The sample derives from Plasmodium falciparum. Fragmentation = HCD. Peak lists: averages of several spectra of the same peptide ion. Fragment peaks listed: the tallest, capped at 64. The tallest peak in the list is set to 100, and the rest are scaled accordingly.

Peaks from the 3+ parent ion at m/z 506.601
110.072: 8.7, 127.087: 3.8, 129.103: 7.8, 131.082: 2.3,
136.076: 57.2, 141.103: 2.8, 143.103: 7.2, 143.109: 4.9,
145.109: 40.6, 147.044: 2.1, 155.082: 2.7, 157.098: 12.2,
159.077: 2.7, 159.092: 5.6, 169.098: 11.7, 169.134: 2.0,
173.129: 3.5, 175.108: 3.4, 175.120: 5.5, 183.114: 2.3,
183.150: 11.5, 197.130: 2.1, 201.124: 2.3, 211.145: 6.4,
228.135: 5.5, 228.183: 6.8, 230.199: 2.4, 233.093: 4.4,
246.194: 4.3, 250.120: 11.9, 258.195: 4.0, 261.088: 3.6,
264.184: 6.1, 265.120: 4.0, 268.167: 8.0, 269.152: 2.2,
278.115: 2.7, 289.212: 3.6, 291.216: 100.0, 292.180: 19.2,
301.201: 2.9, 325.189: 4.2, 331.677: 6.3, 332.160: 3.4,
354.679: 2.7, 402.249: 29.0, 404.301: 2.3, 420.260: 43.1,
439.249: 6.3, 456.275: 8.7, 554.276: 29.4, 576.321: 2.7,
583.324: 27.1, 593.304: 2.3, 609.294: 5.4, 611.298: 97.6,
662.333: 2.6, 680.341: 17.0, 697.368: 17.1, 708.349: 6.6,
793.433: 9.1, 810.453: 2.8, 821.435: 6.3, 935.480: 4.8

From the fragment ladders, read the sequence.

With m/z 506.601 and charge 3+, the precursor has a neutral mass of 1516.781 Da.

y ions: C-terminus first, starting mass water plus a proton (19.018):
y1 291.216: +272.198 = K(+144.10)
y2 420.260: +129.044 = E
y3 583.324: +163.064 = Y
y4 697.368: +114.044 = N
y5 810.453: +113.085 = L/I
Interval from the last y ion to the full peptide (MH+): 707.34 = an unassigned stretch

The b series goes from the N-terminus, and its starting value is a proton (1.007):
b1 292.180: +291.173 = F with the terminal +144.10
b2 439.249: +147.069 = F
b3 554.276: +115.027 = D
b4 611.298: +57.022 = G
b5 708.349: +97.051 = P
b6 821.435: +113.086 = L/I
b7 935.480: +114.045 = N
Final b -> MH+ less water: 564.30 = an unassigned stretch

This spectrum was matched to [+144.1021]-FFDGPLNYEK[+144.1021], which has a computed mass of 1516.781 Da. The masses do not tell L from I, so that choice is not read from the ladders.

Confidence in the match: near certain
Peak labels: 127.087 [internal-GP-CO], 136.076 [immonium Y], 145.109 [intact tag], 155.082 [internal-GP], 183.150 [internal-PL-CO], 211.145 [internal-PL], 228.135 [internal-LN], 250.120 [internal-NY-CO], 264.184 [a1], 268.167 [internal-GPL], 278.115 [internal-NY], 291.216 [y1], 292.180 [b1], 325.189 [internal-PLN], 402.249 [y2-H2O], 420.260 [y2], 439.249 [b2], 554.276 [b3], 583.324 [y3], 611.298 [b4], 680.341 [y4-NH3], 697.368 [y4], 708.349 [b5], 793.433 [y5-NH3], 810.453 [y5], 821.435 [b6], 935.480 [b7]